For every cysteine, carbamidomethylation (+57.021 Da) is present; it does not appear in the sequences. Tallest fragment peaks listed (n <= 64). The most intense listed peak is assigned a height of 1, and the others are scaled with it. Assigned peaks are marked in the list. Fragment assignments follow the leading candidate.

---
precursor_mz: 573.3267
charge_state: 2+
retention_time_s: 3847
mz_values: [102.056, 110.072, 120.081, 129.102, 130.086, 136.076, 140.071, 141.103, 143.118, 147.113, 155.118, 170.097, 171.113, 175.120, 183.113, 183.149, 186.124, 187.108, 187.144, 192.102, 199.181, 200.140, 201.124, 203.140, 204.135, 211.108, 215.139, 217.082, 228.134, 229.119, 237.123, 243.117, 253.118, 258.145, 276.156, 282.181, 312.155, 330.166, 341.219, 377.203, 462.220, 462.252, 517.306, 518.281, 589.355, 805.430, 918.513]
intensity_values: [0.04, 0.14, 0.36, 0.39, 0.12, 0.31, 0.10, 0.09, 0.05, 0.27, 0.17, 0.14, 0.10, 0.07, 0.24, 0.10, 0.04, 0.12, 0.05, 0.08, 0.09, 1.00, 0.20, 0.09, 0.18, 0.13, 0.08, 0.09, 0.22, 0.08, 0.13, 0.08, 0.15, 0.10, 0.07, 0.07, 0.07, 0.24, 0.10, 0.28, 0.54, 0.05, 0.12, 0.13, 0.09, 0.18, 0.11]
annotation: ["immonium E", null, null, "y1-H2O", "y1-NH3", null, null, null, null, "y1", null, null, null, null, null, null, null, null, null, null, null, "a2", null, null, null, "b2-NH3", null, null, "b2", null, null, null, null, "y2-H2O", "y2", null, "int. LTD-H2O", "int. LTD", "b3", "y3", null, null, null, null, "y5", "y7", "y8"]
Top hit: NLLTDLVTEK (confidence 99%)
Molecular formula: C50H88N12O18; Calculated mass: 1144.6340 Da; Precursor error: +4.3 ppm; Bonds covered: 6 of 9; Protein: Pregnancy zone protein (LOC100061763, F6REX3); Measured neutral mass: 1144.639 Da

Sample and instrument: Sample origin: Equus caballus. Experimental condition: material: synovial fluid; extract: ProteoMiner depleted. Digestion enzyme: trypsin. Data were collected on Q Exactive.